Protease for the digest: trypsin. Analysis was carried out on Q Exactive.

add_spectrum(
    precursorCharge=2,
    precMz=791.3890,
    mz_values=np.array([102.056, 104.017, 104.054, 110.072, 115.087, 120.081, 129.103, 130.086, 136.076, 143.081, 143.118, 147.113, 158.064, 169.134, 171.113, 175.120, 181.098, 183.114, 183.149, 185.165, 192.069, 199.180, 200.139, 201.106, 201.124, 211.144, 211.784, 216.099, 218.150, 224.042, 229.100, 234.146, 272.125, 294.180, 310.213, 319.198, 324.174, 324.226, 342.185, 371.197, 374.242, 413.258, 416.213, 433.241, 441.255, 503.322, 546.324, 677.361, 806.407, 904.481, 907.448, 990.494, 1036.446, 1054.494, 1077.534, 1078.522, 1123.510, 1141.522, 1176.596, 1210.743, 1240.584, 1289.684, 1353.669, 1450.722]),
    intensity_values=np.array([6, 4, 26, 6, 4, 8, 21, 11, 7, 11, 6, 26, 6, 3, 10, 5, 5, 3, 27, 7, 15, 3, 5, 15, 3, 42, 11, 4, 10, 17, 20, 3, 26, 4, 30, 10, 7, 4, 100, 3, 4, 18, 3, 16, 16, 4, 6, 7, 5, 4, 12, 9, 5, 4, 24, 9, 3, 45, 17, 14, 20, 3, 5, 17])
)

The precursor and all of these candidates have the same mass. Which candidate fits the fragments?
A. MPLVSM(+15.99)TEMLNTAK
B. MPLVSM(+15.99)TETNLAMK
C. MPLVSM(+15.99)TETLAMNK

A, which is MPLVSM(+15.99)TEMLNTAK. Looking at matched b and y ions, we get 17 for A, 12 for B and 12 for C.

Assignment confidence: confident
Ion assignments: 102.056: E immonium; 104.054: M immonium; 129.103: y1-H2O; 130.086: y1-NH3; 147.113: y1; 183.149: PL-CO internal; 200.139: y2-H2O; 201.106: a2; 201.124: y2-NH3; 211.144: PL internal; 216.099: NT internal; 218.150: y2; 229.100: b2; 310.213: PLV internal; 319.198: y3; 324.174: b3-H2O; 342.185: b3; 413.258: a4; 416.213: y4-NH3; 433.241: y4; 441.255: b4; 546.324: y5; 677.361: y6; 806.407: y7; 907.448: y8; 990.494: y9-CH4SO; 1036.446: b9; 1054.494: y9; 1123.510: y10-H2O; 1141.522: y10; 1176.596: y11-CH4SO; 1240.584: y11; 1289.684: y12-CH4SO; 1353.669: y12; 1450.722: y13